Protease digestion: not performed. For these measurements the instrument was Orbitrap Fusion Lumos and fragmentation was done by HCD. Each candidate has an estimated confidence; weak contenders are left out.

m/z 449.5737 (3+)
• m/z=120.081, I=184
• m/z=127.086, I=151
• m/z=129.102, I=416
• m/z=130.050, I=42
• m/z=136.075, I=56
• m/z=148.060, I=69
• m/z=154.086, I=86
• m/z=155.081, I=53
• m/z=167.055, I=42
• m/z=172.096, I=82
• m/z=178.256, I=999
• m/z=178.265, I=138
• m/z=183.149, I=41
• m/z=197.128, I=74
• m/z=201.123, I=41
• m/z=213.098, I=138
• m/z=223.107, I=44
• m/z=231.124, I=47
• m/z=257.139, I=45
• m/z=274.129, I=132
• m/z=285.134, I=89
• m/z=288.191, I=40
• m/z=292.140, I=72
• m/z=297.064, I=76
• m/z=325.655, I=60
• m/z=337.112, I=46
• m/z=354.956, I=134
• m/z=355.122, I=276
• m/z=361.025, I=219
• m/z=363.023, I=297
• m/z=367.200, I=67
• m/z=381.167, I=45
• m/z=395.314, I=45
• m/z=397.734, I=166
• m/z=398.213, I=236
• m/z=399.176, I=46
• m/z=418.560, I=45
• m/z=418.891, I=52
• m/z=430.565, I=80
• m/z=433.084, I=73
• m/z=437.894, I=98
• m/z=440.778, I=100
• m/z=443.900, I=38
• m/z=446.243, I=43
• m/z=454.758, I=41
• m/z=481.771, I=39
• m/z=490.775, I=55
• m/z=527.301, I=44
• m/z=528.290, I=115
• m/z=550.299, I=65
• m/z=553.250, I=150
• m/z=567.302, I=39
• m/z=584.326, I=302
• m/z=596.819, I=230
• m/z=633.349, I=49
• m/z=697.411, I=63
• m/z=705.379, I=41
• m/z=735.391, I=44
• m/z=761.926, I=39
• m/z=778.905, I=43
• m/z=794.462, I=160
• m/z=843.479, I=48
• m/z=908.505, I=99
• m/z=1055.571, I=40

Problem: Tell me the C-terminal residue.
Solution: G = glycine.

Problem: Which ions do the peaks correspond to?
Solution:
y2 +HG: 213.098
y5 +SRK: 584.326
y6 +L: 697.411
y7 +P: 794.462
y7^2: 397.734
y8 +N: 908.505
y8^2: 454.758
y9 +F: 1055.571
y9^2: 528.290
y10^2 +H: 596.819
y10^3: 398.213
y11^3 +P: 430.565
b2 +GP: 155.081
b3 +H: 292.140
b5 +FN: 553.250
b6^2 +P: 325.655
y5-17: 567.302
y8-17^2: 446.243
b3-18: 274.129
a2: 127.086
precursor-17^3: 443.900
int. HFN: 399.176
imm F: 120.081

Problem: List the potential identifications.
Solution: GPHFNPLSRKHG (0.99)